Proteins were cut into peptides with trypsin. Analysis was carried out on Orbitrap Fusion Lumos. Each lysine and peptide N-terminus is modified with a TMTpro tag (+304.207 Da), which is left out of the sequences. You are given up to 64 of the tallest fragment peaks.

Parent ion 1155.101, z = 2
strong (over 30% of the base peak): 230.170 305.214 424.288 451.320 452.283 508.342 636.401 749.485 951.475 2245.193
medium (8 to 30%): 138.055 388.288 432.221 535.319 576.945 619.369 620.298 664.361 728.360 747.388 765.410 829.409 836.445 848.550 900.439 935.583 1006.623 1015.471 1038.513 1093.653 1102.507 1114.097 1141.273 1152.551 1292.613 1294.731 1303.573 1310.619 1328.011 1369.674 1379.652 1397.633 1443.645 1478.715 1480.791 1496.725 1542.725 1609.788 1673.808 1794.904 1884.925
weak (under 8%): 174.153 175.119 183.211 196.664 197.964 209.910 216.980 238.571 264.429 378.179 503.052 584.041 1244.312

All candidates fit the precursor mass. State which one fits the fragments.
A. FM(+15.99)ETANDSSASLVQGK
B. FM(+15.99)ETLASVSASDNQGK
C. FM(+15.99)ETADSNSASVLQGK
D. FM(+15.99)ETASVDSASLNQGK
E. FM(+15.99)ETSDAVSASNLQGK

C. How many b and y ions does each candidate match? 14 for A, 8 for B, 18 for C, 9 for D and 10 for E.

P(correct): 0.99
Fragment annotation:
* 305.214 = cleaved tag
* 424.288 = a1
* 451.320 = y1
* 452.283 = b1
* 508.342 = y2
* 535.319 = b2-CH4SO
* 619.369 = y3-NH3
* 636.401 = y3
* 664.361 = b3-CH4SO
* 728.360 = b3
* 749.485 = y4
* 765.410 = b4-CH4SO
* 829.409 = b4
* 836.445 = b5-CH4SO
* 848.550 = y5
* 900.439 = b5
* 935.583 = y6
* 951.475 = b6-CH4SO
* 1006.623 = y7
* 1015.471 = b6
* 1038.513 = b7-CH4SO
* 1093.653 = y8
* 1102.507 = b7
* 1152.551 = b8-CH4SO
* 1294.731 = y10
* 1303.573 = b9
* 1310.619 = b10-CH4SO
* 1443.645 = b11-H2O
* 1480.791 = y12
* 1496.725 = b12-CH4SO
* 1673.808 = b13